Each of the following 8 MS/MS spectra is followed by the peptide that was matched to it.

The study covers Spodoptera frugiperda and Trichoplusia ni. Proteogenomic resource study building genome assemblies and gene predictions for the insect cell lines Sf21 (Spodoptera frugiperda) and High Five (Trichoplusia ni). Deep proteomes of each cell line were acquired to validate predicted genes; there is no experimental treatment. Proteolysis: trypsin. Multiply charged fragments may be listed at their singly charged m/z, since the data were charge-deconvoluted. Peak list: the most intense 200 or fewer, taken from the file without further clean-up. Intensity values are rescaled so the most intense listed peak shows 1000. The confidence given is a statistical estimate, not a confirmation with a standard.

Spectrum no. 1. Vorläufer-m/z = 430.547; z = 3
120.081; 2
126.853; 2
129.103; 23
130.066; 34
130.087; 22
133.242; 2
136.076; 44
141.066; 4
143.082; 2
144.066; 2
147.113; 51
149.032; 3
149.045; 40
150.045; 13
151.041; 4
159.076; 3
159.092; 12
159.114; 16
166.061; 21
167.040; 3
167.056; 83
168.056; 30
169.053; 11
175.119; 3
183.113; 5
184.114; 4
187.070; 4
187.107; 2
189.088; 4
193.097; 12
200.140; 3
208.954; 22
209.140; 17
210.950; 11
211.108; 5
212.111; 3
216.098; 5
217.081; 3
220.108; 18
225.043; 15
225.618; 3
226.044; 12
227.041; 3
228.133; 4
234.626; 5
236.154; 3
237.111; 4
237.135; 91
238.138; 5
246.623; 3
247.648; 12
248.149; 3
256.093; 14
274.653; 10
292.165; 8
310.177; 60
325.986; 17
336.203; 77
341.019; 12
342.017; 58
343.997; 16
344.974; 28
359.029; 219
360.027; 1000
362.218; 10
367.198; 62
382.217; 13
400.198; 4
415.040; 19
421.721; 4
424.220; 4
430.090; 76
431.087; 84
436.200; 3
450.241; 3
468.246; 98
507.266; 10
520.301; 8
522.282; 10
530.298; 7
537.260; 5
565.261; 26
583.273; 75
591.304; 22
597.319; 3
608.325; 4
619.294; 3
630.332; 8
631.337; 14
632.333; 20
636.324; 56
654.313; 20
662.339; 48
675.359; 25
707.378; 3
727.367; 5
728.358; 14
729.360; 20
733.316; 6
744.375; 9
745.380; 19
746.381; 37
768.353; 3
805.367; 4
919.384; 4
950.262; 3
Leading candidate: VHVWNADTGYK (secure, 99%)
Ion assignments:
468.246: y4
237.135: b2
336.203: b3
583.273: y5
367.198: y3
310.177: y2
636.324: b5
147.113: y1
136.076: immonium Y
565.261: y5-H2O
129.103: y1-H2O
130.087: y1-NH3
654.313: y6
209.140: a2
159.092: immonium W
522.282: b4
292.165: y2-H2O
537.260: internal-HVWN
238.138: b2 iso1
234.626: y4++
400.198: internal-VWN
805.367: b7-NH3
619.294: b5-NH3
768.353: y7

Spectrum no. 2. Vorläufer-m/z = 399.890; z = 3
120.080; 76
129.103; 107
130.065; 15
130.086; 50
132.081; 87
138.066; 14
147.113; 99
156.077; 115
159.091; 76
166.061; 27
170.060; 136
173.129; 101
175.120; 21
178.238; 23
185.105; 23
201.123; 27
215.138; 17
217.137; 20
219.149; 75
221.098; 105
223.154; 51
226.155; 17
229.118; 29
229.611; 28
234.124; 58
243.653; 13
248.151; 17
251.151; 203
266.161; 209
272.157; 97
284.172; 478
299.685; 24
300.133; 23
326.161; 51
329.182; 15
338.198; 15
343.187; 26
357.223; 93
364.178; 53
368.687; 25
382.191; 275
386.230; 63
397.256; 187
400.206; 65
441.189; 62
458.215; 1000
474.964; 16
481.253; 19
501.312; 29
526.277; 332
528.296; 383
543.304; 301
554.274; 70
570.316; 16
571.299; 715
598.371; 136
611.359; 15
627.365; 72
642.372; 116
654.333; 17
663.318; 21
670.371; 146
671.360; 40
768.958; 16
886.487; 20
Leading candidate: WRDIVMLHK (secure, 98%)
Protein match: Dipeptidyl peptidase 3 (LOC113495042, A0A7E5VMK3)
Species: Trichoplusia ni
Ion assignments:
458.215: b3
571.299: b4
284.172: y2
528.296: y4
526.277: b8++
543.304: a4
382.191: internal-MLH
266.161: y2-H2O
251.151: internal-LH
397.256: y3
670.371: b5
642.372: a5
129.103: y1-H2O
221.098: b3-NH3++
147.113: y1
159.091: immonium W
627.365: y5
554.274: b4-NH3
441.189: b3-NH3
223.154: internal-LH-CO
326.161: b2-NH3
130.086: y1-NH3
229.118: internal-DI
229.611: b3++
201.123: internal-DI-CO
343.187: b2

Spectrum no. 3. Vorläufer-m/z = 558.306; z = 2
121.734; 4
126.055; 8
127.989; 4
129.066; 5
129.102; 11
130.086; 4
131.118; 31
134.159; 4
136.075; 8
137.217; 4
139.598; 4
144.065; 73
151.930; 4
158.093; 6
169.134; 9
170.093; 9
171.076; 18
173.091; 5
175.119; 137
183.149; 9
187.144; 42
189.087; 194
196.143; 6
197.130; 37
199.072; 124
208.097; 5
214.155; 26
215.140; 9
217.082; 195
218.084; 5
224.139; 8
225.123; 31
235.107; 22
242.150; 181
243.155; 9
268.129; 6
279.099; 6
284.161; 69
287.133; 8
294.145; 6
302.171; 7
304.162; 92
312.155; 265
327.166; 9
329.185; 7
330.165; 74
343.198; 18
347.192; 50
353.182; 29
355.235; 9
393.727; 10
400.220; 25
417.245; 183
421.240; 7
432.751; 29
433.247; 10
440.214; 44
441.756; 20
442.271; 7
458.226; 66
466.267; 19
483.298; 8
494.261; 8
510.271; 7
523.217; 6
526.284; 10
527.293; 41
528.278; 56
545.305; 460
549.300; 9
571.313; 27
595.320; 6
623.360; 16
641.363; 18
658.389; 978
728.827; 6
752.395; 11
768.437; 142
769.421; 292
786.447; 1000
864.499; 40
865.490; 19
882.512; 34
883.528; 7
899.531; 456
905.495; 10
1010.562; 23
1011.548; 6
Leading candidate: DTLQLQLER (secure, 99%)
Protein match: Mitotic spindle assembly checkpoint protein MAD1 (LOC113504159, A0A7E5WPQ0)
Species: Trichoplusia ni
Ion assignments:
786.447: y6
658.389: y5
545.305: y4
899.531: y7
769.421: y6-NH3
312.155: b3-H2O
217.082: b2
189.087: a2
417.245: y3
242.150: internal-LQ
768.437: y6-H2O
175.119: y1
199.072: b2-H2O
304.162: y2
330.165: b3
458.226: b4
528.278: y4-NH3
440.214: b4-H2O
187.144: internal-TL-CO
527.293: y4-H2O
197.130: internal-TL-H2O
882.512: y7-NH3
571.313: b5
214.155: internal-LQ-CO
400.220: y3-NH3
441.756: y7-NH3++
343.198: internal-TLQ
641.363: y5-NH3
393.727: y6++
355.235: internal-LQL
243.155: internal-LQ iso1
215.140: internal-TL
549.300: precursor-H2O++
287.133: y2-NH3
302.171: a3
158.093: y1-NH3
218.084: b2 iso1

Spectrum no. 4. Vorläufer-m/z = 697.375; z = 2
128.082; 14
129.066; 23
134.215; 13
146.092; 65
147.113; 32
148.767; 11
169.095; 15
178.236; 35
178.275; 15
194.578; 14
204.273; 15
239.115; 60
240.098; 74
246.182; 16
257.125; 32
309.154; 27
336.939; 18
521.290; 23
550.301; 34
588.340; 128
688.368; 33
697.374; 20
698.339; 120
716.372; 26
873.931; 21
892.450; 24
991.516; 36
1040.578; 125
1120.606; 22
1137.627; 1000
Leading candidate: QQPPNIQPSSAVK (probable, 90%)
Protein match: Inner centromere protein A isoform X1 (LOC113502905, A0A7E5WIE1)
Species: Trichoplusia ni
Ion assignments:
1137.627: y11
588.340: y6
1040.578: y10
240.098: b2-NH3
239.115: b2-H2O
550.301: internal-PPNIQ
688.368: precursor-H2O++
257.125: b2
147.113: y1
309.154: internal-PPN
1120.606: y11-NH3
697.374: precursor++
246.182: y2

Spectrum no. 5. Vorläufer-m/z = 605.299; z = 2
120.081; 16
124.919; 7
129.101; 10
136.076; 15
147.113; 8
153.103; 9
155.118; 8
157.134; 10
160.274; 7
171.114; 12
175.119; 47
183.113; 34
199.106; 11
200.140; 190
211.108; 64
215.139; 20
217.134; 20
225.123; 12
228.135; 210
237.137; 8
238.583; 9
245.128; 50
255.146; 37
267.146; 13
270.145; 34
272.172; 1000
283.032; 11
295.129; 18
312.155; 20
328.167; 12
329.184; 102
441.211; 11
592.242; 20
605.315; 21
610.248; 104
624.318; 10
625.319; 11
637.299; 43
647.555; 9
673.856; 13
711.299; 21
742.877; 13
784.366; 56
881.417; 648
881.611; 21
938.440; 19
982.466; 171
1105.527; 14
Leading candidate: NLTPFYSDPR (secure, 99%)
Protein match: DNA polymerase (LOC113500755, A0A7E5W9T5)
Species: Trichoplusia ni
Ion assignments:
272.172: y2
881.417: y7
228.135: b2
200.140: a2
982.466: y8
610.248: internal-PFYSD
329.184: b3
211.108: b2-NH3
784.366: y6
245.128: internal-PF
175.119: y1
637.299: y5
255.146: y2-NH3
217.134: internal-PF-CO
215.139: internal-LT
312.155: b3-NH3
938.440: b8
120.081: immonium F
136.076: immonium Y
171.114: internal-TP-CO
441.211: y7++
199.106: internal-TP

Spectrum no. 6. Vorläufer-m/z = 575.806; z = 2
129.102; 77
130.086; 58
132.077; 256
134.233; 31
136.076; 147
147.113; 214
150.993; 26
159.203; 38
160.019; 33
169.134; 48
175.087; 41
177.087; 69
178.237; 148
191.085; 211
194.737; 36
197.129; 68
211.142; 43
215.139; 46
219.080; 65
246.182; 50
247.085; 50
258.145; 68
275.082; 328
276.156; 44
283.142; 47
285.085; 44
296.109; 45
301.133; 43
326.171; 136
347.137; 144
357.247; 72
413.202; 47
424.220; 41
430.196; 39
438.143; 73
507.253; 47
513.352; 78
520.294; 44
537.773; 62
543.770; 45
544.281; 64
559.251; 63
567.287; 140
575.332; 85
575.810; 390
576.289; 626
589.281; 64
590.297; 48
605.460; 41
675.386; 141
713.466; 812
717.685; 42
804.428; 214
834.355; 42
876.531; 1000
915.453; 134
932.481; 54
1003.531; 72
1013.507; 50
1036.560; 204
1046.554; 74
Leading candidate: NC[Carbamidomethyl]YSLRPLK (secure, 99%)
Protein match: Protein argonaute-2-like (LOC113497680, A0A7E5VYF7)
Species: Trichoplusia ni
Ion assignments:
876.531: y7
713.466: y6
275.082: b2
147.113: y1
1036.560: y8
136.076: immonium Y
567.287: precursor-NH3++
513.352: y4
129.102: y1-H2O
438.143: b3
357.247: y3
130.086: y1-NH3
247.085: a2
211.142: internal-PL

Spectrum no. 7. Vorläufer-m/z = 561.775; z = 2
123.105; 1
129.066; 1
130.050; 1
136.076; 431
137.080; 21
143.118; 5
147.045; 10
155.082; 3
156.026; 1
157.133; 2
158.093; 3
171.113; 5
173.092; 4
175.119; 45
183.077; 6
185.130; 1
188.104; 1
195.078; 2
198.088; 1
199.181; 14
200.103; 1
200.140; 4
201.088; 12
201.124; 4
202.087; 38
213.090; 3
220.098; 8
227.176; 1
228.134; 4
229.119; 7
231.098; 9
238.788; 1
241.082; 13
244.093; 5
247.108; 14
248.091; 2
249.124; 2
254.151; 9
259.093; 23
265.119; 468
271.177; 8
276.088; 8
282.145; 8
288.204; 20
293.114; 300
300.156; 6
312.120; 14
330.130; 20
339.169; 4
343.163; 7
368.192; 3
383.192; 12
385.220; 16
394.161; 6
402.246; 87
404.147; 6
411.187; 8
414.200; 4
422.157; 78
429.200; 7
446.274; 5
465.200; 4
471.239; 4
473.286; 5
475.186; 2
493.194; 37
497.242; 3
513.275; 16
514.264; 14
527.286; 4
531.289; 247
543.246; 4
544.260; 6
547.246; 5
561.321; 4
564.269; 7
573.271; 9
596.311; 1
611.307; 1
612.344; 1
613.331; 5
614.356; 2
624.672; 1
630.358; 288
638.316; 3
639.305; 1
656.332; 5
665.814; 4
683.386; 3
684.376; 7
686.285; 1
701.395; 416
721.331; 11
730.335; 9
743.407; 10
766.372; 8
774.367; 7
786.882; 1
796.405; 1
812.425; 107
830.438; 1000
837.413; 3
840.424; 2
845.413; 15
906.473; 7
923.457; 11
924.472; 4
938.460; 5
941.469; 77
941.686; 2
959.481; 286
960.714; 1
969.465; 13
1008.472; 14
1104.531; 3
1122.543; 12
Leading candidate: YEEAVENIR (secure, 99%)
Protein match: Protein tyrosine phosphatase type IVA 2 (LOC113502135, A0A7E5WF48)
Species: Trichoplusia ni
Ion assignments:
830.438: y7
265.119: a2
136.076: immonium Y
701.395: y6
293.114: b2
630.358: y5
959.481: y8
531.289: y4
812.425: y7-H2O
402.246: y3
422.157: b3
941.469: y8-H2O
175.119: y1
493.194: b4
259.093: internal-EE
137.080: immonium Y iso1
330.130: internal-EEA
288.204: y2
385.220: y3-NH3
513.275: y4-H2O
514.264: y4-NH3
312.120: internal-EEA-H2O
241.082: internal-EE-H2O
201.088: internal-EA
1122.543: precursor
231.098: internal-EE-CO
282.145: internal-EAV-H2O
271.177: y2-NH3
343.163: internal-VEN
429.200: internal-EEAV
229.119: internal-VE
300.156: internal-EAV
404.147: b3-H2O
183.077: internal-EA-H2O
394.161: a3
171.113: internal-AV
613.331: y5-NH3
143.118: internal-AV-CO
244.093: internal-EN
173.092: internal-EA-CO
414.200: internal-AVEN
228.134: internal-NI
465.200: a4
200.140: internal-NI-CO
471.239: y8-H2O++
201.124: internal-VE-CO
158.093: y1-NH3
683.386: y6-H2O
475.186: b4-H2O
612.344: y5-H2O

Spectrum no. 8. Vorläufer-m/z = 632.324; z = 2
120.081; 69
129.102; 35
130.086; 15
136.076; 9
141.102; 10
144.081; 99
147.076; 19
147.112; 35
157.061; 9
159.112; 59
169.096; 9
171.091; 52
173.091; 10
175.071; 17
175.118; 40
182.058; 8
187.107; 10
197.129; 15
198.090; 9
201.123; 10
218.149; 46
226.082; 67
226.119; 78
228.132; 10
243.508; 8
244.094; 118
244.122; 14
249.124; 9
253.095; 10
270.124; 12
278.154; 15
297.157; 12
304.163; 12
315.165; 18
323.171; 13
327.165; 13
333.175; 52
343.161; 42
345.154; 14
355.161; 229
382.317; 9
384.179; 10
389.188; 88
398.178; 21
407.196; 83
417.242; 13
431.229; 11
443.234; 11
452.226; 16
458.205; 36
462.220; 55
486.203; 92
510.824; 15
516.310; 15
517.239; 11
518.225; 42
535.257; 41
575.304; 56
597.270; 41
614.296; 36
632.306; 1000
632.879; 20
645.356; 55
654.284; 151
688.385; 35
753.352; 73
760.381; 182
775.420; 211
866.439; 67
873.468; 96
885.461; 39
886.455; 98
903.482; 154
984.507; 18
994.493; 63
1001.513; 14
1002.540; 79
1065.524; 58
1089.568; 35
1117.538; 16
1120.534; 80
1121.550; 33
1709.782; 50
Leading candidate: SSSVQSLLEDAK (secure, 99%)
Ion assignments:
775.420: y7
903.482: y8
244.094: b3-H2O
886.455: y8-NH3
1002.540: y9
575.304: y5
462.220: y4
333.175: y3
218.149: y2
343.161: b4-H2O
885.461: y8-H2O
147.112: y1
688.385: y6
129.102: y1-H2O
1089.568: y10
147.076: a2
315.165: y3-H2O
175.071: b2
1117.538: b11
130.086: y1-NH3
443.234: y8-H2O++
201.123: y2-NH3
157.061: b2-H2O